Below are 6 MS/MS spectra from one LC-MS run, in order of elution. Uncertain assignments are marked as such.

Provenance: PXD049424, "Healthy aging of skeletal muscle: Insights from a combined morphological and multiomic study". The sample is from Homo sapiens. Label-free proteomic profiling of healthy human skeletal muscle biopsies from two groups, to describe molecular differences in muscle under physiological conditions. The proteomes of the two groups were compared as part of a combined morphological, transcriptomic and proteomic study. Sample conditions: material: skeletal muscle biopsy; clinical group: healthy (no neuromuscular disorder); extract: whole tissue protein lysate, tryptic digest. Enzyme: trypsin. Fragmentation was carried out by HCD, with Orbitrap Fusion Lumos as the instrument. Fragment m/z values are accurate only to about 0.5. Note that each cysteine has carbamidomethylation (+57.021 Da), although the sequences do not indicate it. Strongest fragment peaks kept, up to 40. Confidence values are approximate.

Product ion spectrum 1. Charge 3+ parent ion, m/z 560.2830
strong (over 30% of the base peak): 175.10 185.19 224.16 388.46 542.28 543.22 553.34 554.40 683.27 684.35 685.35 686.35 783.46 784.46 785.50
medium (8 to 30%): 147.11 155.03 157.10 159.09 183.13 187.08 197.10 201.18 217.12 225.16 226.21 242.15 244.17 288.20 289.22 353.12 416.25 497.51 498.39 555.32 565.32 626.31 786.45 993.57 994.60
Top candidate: APGVMDN(deam)PLVMHQLR
Estimated probability: 0.75
Other possibilities: APGVMDNPLVMHQLR at M+1 (confidence 0.05); anything else (confidence 0.20)
The extra dalton could be deamidation or an isotope peak.
Observed mass: 1677.827 Da
Peaks accounted for under the best match: 175.10 y1 | 288.20 y2 | 416.25 y3 | 553.34 y4 | 684.35 y5 | 783.46 y6 | 993.57 y8 | 497.51 y8 2+ | 226.21 b3 | 157.10 y1-H2O | 554.40 p-H2O 3+

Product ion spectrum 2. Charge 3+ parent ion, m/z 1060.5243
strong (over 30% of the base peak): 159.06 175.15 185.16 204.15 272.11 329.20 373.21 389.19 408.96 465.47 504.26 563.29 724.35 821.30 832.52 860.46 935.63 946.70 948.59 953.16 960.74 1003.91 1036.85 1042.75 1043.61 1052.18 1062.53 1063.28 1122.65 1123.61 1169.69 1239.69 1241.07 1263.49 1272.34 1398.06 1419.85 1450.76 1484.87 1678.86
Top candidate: AVTLHDQGTAQWADLSSQFYLREEDIGK at M+1
Estimated probability: 0.40
Other possibilities: anything else (confidence 0.60)
Observed mass: 3178.551 Da (M+1 peak)
Peaks accounted for: 204.15 y2 | 1484.87 y12 | 1398.06 y24 2+ | 1036.85 y27 3+ | 272.11 b3 | 504.26 b5-H2O | 1122.65 y9 or b11 | 159.06 immonium W

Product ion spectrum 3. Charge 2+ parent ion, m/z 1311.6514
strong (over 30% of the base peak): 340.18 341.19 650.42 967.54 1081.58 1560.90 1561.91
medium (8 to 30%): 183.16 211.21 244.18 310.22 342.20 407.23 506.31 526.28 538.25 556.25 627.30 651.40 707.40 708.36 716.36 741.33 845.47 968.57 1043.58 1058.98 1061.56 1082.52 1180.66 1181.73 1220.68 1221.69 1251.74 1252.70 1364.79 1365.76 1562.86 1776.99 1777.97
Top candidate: YGVGEPLESEPVLAVN(deam)PYGPPDPPK
Estimated probability: 0.80
Other possibilities: anything else (confidence 0.20)
Observed mass: 2621.288 Da
Peaks accounted for: 244.18 y2 | 341.19 y3 | 650.42 y6 | 707.40 y7 | 967.54 y9 | 1082.52 y10 | 1252.70 y12 | 1365.76 y13 | 1561.91 y15 | 1777.97 y17 | 1058.98 y20 2+ | 506.31 b5 | 716.36 b7 | 845.47 b8 | 1061.56 b10 | 1043.58 b10-H2O | 651.40 y6 iso1 | 708.36 y7 iso1 | 968.57 y9 iso1 | 1562.86 y15 iso1

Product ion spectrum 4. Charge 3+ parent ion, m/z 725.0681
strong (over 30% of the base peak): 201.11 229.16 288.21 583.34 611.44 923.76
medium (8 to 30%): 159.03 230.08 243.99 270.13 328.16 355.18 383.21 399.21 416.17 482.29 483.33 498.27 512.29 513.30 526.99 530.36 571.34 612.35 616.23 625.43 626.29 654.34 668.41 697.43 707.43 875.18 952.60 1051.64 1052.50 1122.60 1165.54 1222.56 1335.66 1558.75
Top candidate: DIVPGDIVEIAVGD(-h2o)KVPADIR
Estimated probability: 0.35
Other possibilities: anything else (confidence 0.65)
Observed mass: 2172.182 Da
Peaks accounted for: 288.21 y2 | 571.34 y5 | 952.60 y9 | 875.18 y17 2+ | 583.34 y17 3+ | 923.76 y18 2+ | 616.23 y18 3+ | 229.16 b2 | 328.16 b3 | 482.29 b5 | 611.44 b12 2+ | 270.13 y2-H2O | 201.11 a2 | 1051.64 y10 or b10 | 1122.60 b11 or y11

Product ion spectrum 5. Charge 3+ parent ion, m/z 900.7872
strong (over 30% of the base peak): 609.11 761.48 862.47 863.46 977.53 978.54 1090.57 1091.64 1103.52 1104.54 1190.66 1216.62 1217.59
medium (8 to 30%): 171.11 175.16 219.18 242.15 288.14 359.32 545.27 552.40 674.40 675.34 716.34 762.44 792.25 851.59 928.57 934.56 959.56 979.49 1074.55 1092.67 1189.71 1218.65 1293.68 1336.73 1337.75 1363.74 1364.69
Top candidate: AVAFQDCPVDLFFVLDTSESVALR at M+1
Estimated probability: 0.90
From protein: Collagen alpha-1(VI) chain (COL6A1, P12109) | Observed mass: 2699.340 Da (M+1 peak)
Peaks accounted for: 175.16 y1 | 288.14 y2 | 359.32 y3 | 545.27 y5 | 674.40 y6 | 761.48 y7 | 862.47 y8 | 977.53 y9 | 1090.57 y10 | 1189.71 y11 | 1336.73 y12 | 171.11 b2 | 242.15 b3 | 792.25 b7 | 1103.52 b10 | 552.40 b10 2+ | 1216.62 b11 | 1363.74 b12 | 959.56 y9-H2O | 762.44 y7 iso1 | 863.46 y8 iso1 | 978.54 y9 iso1

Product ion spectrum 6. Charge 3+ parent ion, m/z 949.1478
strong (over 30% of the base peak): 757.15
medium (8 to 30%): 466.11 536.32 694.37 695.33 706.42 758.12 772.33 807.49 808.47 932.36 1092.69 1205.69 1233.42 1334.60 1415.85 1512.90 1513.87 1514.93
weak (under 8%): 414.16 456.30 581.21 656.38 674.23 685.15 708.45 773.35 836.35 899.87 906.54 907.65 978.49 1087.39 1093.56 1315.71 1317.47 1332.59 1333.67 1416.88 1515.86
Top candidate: SNDPQMVAENFVPPLLDAVLIDYQR at M+1
Estimated probability: 0.85
Other possibilities: anything else (confidence 0.15)
From protein: Exportin-1 (XPO1, O14980) | Observed mass: 2844.422 Da (M+1 peak)
Peaks accounted for: 466.11 y3 | 581.21 y4 | 694.37 y5 | 807.49 y6 | 906.54 y7 | 1092.69 y9 | 1205.69 y10 | 1415.85 y12 | 708.45 y12 2+ | 1512.90 y13 | 757.15 y13 2+ | 414.16 b4 | 772.33 b7 | 1233.42 b11 | 1332.59 b12 | 656.38 b6-NH3 | 706.42 b13-H2O 2+ | 773.35 b7 iso1 | 808.47 y6 iso1 | 1093.56 y9 iso1 | 1416.88 y12 iso1 | 1513.87 y13 iso1